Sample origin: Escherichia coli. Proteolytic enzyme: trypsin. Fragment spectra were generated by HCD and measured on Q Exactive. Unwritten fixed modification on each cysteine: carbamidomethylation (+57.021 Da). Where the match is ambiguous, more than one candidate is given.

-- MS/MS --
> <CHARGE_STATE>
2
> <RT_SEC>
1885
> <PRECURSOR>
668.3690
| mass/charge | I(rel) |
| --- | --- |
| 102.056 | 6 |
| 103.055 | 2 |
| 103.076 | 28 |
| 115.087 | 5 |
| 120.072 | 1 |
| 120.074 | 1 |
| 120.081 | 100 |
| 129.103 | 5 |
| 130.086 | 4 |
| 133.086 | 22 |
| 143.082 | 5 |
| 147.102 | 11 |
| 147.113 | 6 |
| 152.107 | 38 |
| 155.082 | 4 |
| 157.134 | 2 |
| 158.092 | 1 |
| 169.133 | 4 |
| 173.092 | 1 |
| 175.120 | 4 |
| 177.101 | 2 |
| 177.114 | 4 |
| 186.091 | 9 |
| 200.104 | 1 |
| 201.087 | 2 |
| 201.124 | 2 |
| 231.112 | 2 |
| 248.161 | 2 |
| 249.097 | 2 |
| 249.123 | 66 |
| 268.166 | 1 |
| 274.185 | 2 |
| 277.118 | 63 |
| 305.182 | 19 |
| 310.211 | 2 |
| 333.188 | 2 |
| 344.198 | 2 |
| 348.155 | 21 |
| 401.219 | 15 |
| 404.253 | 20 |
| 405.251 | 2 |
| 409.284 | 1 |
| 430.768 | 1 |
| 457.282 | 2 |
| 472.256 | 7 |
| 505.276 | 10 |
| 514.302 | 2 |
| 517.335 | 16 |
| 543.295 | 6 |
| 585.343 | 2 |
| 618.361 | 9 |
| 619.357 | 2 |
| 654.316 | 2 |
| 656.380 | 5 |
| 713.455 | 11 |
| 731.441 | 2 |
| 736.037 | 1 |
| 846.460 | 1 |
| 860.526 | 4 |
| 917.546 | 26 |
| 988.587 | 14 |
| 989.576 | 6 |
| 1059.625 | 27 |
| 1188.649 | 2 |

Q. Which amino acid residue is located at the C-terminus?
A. The residue is lysine (K).

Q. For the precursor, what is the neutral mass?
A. 1334.723 Da, the result of (m/z minus 1.00728) times 2.

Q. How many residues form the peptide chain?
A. Its length is 12 residues.

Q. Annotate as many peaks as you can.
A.
y1+ +K	147.113
y2+ +T	248.161
y3+ +G	305.182
y4+ +V	404.253
y5+ +I	517.335
y6+ +K(cr)	713.455
y7+ +F	860.526
y7++	430.768
y8+ +G	917.546
y9+ +A	988.587
y10+ +A	1059.625
b2+ +FE	277.118
b3+ +A	348.155
y1-H2O+	129.103
y1-NH3+	130.086
a2+	249.123
AA-CO internal	115.087
AA internal	143.082
EA-CO internal	173.092
AAG internal	200.104
EA internal	201.087
K(cr)I internal	310.211
FK(cr) internal	344.198
GFK(cr) internal	401.219
K(cr)IV internal	409.284
FK(cr)I internal	457.282
AGFK(cr) internal	472.256
GFK(cr)I internal	514.302
imm(E)	102.056
imm(F)	120.081

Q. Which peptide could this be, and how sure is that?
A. FEAAGFK(cr)IVGTK
How sure: 99%

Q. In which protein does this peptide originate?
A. Nucleoside diphosphate kinase (ndk, P0A764), residues 27 to 38.

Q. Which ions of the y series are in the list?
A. y1, y2, y3, y4, y5, y6, y7, y8, y9 and y10.

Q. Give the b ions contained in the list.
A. b2 and b3.